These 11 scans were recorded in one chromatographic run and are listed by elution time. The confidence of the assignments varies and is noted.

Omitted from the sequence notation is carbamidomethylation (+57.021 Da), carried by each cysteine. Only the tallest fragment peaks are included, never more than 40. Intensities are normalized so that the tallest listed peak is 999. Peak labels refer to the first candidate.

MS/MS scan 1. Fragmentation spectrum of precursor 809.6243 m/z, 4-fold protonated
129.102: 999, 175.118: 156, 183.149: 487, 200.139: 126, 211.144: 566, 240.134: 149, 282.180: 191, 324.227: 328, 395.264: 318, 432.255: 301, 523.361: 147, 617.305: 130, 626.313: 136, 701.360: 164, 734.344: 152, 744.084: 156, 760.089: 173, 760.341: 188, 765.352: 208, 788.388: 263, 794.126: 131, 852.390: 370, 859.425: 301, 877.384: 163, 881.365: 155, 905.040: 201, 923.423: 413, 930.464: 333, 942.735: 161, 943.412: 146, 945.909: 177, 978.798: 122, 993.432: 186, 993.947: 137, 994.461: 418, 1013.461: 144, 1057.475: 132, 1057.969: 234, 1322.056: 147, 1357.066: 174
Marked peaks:
- y1+, 175.118
- b2+, 200.139
- internal APL, 282.180
- internal PLL, 324.227
- internal APLL, 395.264
- y4+, 432.255
- b5+, 523.361
- y12-NH3++, 617.305
- y7-CH4SO+, 701.360
- y15-H2O++, 760.341
- y7+, 765.352
- y8-CH4SO+, 788.388
- y8+, 852.390
- y9-CH4SO+, 859.425
- y17++, 877.384
- y27+++, 881.365
- y28+++, 905.040
- y9+, 923.423
- y10-CH4SO+, 930.464
- y29+++, 942.735
- y18++, 945.909
- b21++, 993.432
- y10+, 994.461
- b22++, 1057.475
- b22++ iso1, 1057.969
- y28++, 1357.066
Suggested sequence: KAPLLASDSSSSGGSHSEDGDQKAASAM[Oxidation]DAVSR
Conf.: 0.90

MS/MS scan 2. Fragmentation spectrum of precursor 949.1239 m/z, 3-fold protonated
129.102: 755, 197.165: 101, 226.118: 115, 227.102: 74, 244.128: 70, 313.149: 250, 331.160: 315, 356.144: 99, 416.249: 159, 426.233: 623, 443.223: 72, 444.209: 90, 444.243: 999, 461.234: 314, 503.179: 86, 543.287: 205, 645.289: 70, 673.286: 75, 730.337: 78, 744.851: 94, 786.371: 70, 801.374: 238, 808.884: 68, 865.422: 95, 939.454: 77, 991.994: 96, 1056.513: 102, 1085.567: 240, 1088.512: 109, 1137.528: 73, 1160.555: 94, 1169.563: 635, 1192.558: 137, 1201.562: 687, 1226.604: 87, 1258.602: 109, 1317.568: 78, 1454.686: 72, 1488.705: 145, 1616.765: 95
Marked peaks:
- y1-H2O+, 129.102
- internal APG, 226.118
- internal PE, 227.102
- internal DK, 244.128
- b3-H2O+, 313.149
- b3+, 331.160
- internal PEE, 356.144
- a4+, 416.249
- b4-H2O+, 426.233
- y4-H2O+, 443.223
- y4-NH3+, 444.209
- b4+, 444.243
- y4+, 461.234
- internal PEEM[Oxidation], 503.179
- y10++, 543.287
- internal PEEM[Oxidation]GL, 673.286
- y7+, 730.337
- y15++, 744.851
- b15-NH3++, 786.371
- y8+, 801.374
- y16++, 808.884
- y17++, 865.422
- y9-H2O+, 939.454
- y21-CH4SO++, 1056.513
- y10+, 1085.567
- y21++, 1088.512
- y23-CH4SO++, 1169.563
- y23-H2O++, 1192.558
- y23++, 1201.562
- y15+, 1488.705
- y16+, 1616.765
Suggested sequence: SDKLPEEM[Oxidation]GLLQGSSGDKRAPGDQGEK
Conf.: 0.90

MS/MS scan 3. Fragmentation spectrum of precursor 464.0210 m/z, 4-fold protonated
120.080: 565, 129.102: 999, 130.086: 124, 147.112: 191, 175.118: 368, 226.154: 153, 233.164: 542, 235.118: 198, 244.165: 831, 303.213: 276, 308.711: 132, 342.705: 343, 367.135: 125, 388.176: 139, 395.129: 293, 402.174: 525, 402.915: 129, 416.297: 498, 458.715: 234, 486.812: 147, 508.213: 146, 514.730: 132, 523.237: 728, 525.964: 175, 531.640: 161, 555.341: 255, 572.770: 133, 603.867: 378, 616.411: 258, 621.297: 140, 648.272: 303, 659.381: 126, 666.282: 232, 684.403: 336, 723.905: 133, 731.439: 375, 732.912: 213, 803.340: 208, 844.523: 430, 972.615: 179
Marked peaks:
- imm. F, 120.080
- y1+, 175.118
- a2+, 233.164
- internal PH, 235.118
- y2+, 303.213
- y5++, 308.711
- y10+++, 402.915
- y3+, 416.297
- y8++, 486.812
- y13+++, 531.640
- y9++, 555.341
- y10++, 603.867
- y5+, 616.411
- y11-H2O++, 659.381
- y12-H2O++, 723.905
- y6+, 731.439
- y12++, 732.912
- y7+, 844.523
- y8+, 972.615
Suggested sequence: FLKEEPHKLDSLLKR
Conf.: 0.99

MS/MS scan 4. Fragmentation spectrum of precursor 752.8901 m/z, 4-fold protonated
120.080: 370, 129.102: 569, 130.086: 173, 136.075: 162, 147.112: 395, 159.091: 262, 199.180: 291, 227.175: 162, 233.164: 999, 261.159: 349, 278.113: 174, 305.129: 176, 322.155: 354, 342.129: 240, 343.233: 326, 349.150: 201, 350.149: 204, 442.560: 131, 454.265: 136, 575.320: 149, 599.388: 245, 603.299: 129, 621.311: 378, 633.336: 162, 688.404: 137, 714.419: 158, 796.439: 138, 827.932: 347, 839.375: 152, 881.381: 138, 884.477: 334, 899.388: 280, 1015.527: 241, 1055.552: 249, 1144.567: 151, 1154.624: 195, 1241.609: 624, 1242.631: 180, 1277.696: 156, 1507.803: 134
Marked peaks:
- imm. F, 120.080
- y1-H2O+, 129.102
- y1-NH3+, 130.086
- y1+, 147.112
- imm. W, 159.091
- a2+, 233.164
- b2+, 261.159
- internal PED, 342.129
- y3+, 343.233
- y4-NH3+, 454.265
- b5+, 575.320
- y5+, 599.388
- y10++, 621.311
- b6+, 688.404
- y6+, 714.419
- b14++, 827.932
- b15++, 884.477
- y8+, 1015.527
- y9+, 1144.567
- y10+, 1241.609
- b13-H2O+, 1507.803
Suggested sequence: FLEGKIKPHLM[Oxidation]SQELPEDWDKQPVK
Conf.: 0.90

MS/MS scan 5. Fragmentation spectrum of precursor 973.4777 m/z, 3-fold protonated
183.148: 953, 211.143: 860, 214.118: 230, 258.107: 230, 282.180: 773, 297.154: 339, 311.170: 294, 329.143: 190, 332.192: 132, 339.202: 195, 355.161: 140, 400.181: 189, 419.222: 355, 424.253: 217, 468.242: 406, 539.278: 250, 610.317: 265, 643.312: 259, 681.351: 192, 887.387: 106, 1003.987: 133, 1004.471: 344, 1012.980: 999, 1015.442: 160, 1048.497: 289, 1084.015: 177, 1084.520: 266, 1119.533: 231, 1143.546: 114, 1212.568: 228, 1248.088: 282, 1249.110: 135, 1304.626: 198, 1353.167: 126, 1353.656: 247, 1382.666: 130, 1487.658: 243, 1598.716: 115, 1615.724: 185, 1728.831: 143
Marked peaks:
- internal PL-CO, 183.148
- internal PL, 211.143
- b2+, 214.118
- internal QE, 258.107
- internal PLA, 282.180
- internal PAQ, 297.154
- b3+, 311.170
- internal AGEA, 329.143
- y3+, 332.192
- internal PLAG, 339.202
- y4+, 419.222
- b4+, 424.253
- internal PLAGE, 468.242
- internal PLAGEA, 539.278
- y6+, 643.312
- b7+, 681.351
- y8+, 887.387
- y18-H2O++, 1003.987
- y18-NH3++, 1004.471
- y18++, 1012.980
- y9+, 1015.442
- y19++, 1048.497
- y20++, 1084.015
- y20++ iso1, 1084.520
- y21++, 1119.533
- y10+, 1143.546
- y23++, 1212.568
- y24++, 1248.088
- y25++, 1304.626
- y26++, 1353.167
- y13+, 1487.658
- y14-NH3+, 1598.716
- y14+, 1615.724
Suggested sequence: [Carbamyl]-AVPLAGEAAAPAQLQNTEKQEDSHSGQK
Conf.: 0.99

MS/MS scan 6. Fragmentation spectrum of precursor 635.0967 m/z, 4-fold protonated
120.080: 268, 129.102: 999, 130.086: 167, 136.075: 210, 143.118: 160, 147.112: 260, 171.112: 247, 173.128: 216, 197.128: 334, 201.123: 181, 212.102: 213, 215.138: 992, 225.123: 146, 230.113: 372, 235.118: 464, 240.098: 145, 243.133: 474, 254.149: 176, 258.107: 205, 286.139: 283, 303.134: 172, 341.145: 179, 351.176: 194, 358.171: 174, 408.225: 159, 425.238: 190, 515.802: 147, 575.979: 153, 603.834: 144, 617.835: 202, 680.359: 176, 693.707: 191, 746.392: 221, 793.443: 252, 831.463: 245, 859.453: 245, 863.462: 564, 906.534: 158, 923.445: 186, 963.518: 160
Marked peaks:
- y1-H2O+, 129.102
- y1-NH3+, 130.086
- y1+, 147.112
- a2+, 215.138
- b2-H2O+, 225.123
- b2+, 243.133
- internal TQQ, 358.171
- b4-H2O+, 425.238
- y15+++, 575.979
- y15-CH4SO++, 831.463
- y8-CH4SO+, 859.453
- y15++, 863.462
- y8+, 923.445
Suggested sequence: ELVTQQLPHLLKDVGSLDEKM[Oxidation]K
Conf.: 0.60
Competing matches: anything else, 0.40

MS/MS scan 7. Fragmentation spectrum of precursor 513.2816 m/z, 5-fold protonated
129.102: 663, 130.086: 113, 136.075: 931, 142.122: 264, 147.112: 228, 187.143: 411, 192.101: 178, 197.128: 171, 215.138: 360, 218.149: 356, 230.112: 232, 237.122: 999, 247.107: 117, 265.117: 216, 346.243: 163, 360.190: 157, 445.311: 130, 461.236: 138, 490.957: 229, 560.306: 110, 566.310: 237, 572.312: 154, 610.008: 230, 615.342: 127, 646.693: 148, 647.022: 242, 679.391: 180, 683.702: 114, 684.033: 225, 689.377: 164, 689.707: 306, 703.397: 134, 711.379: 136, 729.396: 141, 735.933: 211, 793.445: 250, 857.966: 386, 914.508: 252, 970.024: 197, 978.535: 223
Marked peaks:
- y1-H2O+, 129.102
- y1-NH3+, 130.086
- imm. Y, 136.075
- y1+, 147.112
- a2+, 187.143
- b2-H2O+, 197.128
- b2+, 215.138
- y2+, 218.149
- internal TQ, 230.112
- internal TY-CO, 237.122
- internal TY-H2O, 247.107
- internal TY, 265.117
- y3+, 346.243
- b3-H2O+, 360.190
- y4+, 445.311
- b4-H2O+, 461.236
- y12+++, 490.957
- y14+++, 572.312
- y15+++, 610.008
- y10++, 615.342
- y11++, 679.391
- y6+, 703.397
- y12++, 735.933
- y13++, 793.445
- y14++, 857.966
- y15++, 914.508
- y16-NH3++, 970.024
- y16++, 978.535
Suggested sequence: LTYTQQLEDLKRQLEEEVKAK
Conf.: 0.99

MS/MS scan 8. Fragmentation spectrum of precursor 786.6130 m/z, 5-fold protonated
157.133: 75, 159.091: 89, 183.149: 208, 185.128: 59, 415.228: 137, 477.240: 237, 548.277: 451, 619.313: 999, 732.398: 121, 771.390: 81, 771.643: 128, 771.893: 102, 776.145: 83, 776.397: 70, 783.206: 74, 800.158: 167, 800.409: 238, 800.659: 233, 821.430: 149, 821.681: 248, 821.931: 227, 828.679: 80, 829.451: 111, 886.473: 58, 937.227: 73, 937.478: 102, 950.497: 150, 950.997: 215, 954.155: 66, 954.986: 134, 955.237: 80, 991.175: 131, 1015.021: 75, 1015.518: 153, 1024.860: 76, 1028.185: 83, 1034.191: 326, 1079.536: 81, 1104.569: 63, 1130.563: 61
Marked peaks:
- a2+, 157.133
- imm. W, 159.091
- b2+, 185.128
- y8++, 415.228
- y4+, 477.240
- y5+, 548.277
- y6+, 619.313
- y7+, 732.398
- precursor-NH3^5, 783.206
- y8+, 829.451
- y15++, 886.473
- b16++, 950.497
- y16++, 950.997
- b24+++, 991.175
- b17++, 1015.021
- y17++, 1015.518
- b25+++, 1034.191
- b18++, 1079.536
Suggested sequence: LADSLRLQQLFRDVEDEETWIREKEPIAASTNR
Conf.: 0.90

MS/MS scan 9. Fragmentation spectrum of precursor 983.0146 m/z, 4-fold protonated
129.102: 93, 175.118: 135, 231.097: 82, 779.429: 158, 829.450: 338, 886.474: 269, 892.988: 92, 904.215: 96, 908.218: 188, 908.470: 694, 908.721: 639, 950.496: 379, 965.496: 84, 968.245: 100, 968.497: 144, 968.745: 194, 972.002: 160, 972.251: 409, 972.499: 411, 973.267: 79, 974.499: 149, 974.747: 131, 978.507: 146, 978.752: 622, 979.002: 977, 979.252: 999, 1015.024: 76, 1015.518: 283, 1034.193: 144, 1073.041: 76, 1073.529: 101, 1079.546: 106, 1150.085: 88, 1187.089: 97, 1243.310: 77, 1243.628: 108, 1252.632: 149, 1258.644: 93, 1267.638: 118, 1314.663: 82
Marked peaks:
- y1+, 175.118
- y8+, 829.450
- y15++, 886.474
- b15++, 892.988
- y30++++, 908.218
- y30++++ iso1, 908.470
- y30++++ iso2, 908.721
- b16++, 950.496
- precursor-H2O++++, 978.507
- precursor-NH3++++, 978.752
- precursor-NH3++++ iso1, 979.002
- precursor-NH3++++ iso2, 979.252
- b17++, 1015.024
- y17++, 1015.518
- b25+++, 1034.193
- y18++, 1073.041
- b18++, 1079.546
- y20++, 1187.089
Suggested sequence: LADSLRLQQLFRDVEDEETWIREKEPIAASTNR
Conf.: 0.60
Competing matches: anything else, 0.40

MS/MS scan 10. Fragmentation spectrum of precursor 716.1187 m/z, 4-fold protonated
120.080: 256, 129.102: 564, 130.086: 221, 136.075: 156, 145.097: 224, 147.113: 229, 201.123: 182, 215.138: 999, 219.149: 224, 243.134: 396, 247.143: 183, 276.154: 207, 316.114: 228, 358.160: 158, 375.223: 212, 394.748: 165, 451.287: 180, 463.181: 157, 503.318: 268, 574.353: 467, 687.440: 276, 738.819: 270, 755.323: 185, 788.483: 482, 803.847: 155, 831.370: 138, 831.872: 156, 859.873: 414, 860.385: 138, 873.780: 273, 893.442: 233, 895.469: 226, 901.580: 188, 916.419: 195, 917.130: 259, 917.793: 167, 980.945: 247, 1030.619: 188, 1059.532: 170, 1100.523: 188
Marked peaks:
- y1-H2O+, 129.102
- y1-NH3+, 130.086
- y1+, 147.113
- a2+, 215.138
- b2+, 243.134
- y2+, 276.154
- b3+, 358.160
- y3+, 375.223
- y7++, 394.748
- y8++, 451.287
- y4+, 503.318
- y5+, 574.353
- y6+, 687.440
- y7+, 788.483
- b14++, 859.873
- y22+++, 873.780
- y8+, 901.580
- b15++, 916.419
- b16++, 980.945
- y9+, 1030.619
Suggested sequence: LEDECSELKRDIDDLELTLAKVEK
Conf.: 0.99

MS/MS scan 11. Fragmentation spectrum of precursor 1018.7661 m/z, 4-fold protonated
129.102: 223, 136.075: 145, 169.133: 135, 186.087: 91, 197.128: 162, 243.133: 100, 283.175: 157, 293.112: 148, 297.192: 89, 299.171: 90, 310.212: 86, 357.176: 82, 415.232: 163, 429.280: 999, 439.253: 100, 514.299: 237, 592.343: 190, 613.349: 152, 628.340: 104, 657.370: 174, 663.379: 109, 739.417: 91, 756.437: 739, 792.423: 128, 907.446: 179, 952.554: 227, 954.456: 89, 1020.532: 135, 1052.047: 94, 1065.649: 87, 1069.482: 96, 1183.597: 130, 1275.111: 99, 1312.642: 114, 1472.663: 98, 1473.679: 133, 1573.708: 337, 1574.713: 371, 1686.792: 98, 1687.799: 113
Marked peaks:
- y1-H2O+, 129.102
- imm. Y, 136.075
- internal VP-CO, 169.133
- internal QG, 186.087
- internal VP, 197.128
- internal LE, 243.133
- internal PGK, 283.175
- internal YE, 293.112
- internal GQL, 299.171
- internal LVP, 310.212
- internal LEN, 357.176
- internal PFGL, 415.232
- y4+, 429.280
- internal PVLE, 439.253
- internal PFGLV, 514.299
- y5+, 592.343
- b6+, 657.370
- y6+, 663.379
- b7-NH3+, 739.417
- b7+, 756.437
- y7+, 792.423
- y8+, 907.446
- b9+, 952.554
- y9+, 1020.532
- b10+, 1065.649
- y10+, 1183.597
- y11+, 1312.642
- y12+, 1472.663
- y12+ iso1, 1473.679
- y13+, 1573.708
- y13+ iso1, 1574.713
- y14+, 1686.792
- y14+ iso1, 1687.799
Suggested sequence: KNPFGLVPVLENSQGQLIYESAITCEYLDEAYPGKK isolated at M+1
Conf.: 0.60
Competing matches: KNPFGLVPVLENSQGQ[Deamidated]LIYESAITCEYLDEAYPGKK, 0.20; KNPFGLVPVLEN[Deamidated]SQGQLIYESAITCEYLDEAYPGKK, 0.05; anything else, 0.15

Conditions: The biological material was derived from Homo sapiens. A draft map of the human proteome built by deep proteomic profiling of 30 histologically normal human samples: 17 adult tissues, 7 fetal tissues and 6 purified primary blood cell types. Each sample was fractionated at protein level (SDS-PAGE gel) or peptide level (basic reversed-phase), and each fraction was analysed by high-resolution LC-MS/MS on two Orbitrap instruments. Enzyme used for proteolysis: trypsin. Fragmentation method: HCD.